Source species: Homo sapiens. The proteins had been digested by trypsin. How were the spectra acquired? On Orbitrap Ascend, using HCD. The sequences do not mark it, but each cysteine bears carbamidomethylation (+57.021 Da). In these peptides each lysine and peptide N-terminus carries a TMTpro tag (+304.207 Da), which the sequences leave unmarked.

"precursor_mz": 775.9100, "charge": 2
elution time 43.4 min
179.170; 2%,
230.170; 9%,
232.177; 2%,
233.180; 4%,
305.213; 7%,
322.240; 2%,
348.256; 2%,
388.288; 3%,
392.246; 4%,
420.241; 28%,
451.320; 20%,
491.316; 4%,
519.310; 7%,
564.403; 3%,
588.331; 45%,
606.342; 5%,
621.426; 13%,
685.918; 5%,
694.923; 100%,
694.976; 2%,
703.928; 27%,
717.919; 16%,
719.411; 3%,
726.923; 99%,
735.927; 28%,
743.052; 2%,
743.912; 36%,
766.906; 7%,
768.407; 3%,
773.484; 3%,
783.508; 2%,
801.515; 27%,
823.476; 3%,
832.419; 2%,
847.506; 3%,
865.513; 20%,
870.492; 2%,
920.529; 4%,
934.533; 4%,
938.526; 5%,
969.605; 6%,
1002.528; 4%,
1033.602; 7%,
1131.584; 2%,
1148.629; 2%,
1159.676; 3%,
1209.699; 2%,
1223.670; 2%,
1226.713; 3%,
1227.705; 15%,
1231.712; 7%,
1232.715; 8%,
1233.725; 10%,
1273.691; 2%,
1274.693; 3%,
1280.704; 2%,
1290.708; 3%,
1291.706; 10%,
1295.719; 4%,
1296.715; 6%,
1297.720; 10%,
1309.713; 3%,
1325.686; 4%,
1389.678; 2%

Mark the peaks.
451.32 (y(1)), 564.40 (y(2)), 621.43 (y(3)), 865.51 (y(5)), 1131.58 (y(7)), 420.24 (b(1)), 519.31 (b(2)), 801.52 (y(5)-CH4SO), 934.53 (y(6)-H3PO4), 1033.60 (y(7)-H3PO4), 588.33 (b(3)-H3PO4), 832.42 (b(5)-H3PO4), 1002.53 (b(7)-H3PO4), 392.25 (a(1)), 491.32 (a(2)), 726.92 (parent-H3PO4++), 743.91 (parent-CH4SO++), 766.91 (parent-H2O++), 305.21 (whole tag)

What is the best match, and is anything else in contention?
DVS[Phospho]PM[Oxidation]GLK (99%)

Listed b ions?
b1 and b2.

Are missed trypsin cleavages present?
None present.